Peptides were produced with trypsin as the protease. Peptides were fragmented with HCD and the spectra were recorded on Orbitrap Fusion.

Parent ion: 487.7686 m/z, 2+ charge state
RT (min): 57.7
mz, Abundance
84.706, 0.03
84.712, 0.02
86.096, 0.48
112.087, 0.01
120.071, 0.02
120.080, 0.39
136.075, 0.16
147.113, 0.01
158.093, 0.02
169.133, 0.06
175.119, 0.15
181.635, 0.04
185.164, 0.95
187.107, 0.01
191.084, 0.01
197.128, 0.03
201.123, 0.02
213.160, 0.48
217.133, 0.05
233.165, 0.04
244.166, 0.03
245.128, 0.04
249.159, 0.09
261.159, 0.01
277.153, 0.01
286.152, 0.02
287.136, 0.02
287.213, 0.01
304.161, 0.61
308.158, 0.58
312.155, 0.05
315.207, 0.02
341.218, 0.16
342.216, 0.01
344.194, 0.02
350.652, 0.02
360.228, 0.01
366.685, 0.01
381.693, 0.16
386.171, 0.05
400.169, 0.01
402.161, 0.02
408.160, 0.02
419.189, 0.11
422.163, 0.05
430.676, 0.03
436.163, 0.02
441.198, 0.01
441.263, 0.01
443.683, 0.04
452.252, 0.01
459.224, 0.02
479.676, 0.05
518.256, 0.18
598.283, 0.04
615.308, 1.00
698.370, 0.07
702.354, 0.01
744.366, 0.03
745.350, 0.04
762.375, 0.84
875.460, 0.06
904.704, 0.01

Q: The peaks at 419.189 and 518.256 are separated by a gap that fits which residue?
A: Measured gap 99.067 versus residue mass 99.068: a match to valine (V).

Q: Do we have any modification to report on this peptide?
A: No.

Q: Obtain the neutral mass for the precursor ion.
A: Neutral mass = 2 × (m/z − 1.00728) = 973.523 Da.

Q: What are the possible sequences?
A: VIFPVDER 99%

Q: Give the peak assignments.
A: 175.119 [y1]; 304.161 [y2]; 419.189 [y3]; 518.256 [y4]; 615.308 [y5]; 308.158 [y5^2]; 762.375 [y6]; 381.693 [y6^2]; 875.460 [y7]; 213.160 [b2]; 360.228 [b3]; 158.093 [y1-17]; 286.152 [y2-18]; 287.136 [y2-17]; 402.161 [y3-17]; 598.283 [y5-17]; 744.366 [y6-18]; 745.350 [y6-17]; 342.216 [b3-18]; 185.164 [a2]; 169.133 [internal-PV-28]; 197.128 [internal-PV]; 217.133 [internal-FP-28]; 233.165 [internal-IF-28]; 245.128 [internal-FP]; 261.159 [internal-IF]; 312.155 [internal-PVD]; 344.194 [internal-FPV]; 441.198 [internal-PVDE]; 459.224 [internal-FPVD]; 86.096 [imm(L/I)]; 112.087 [imm(R-17)]; 120.080 [imm(F)]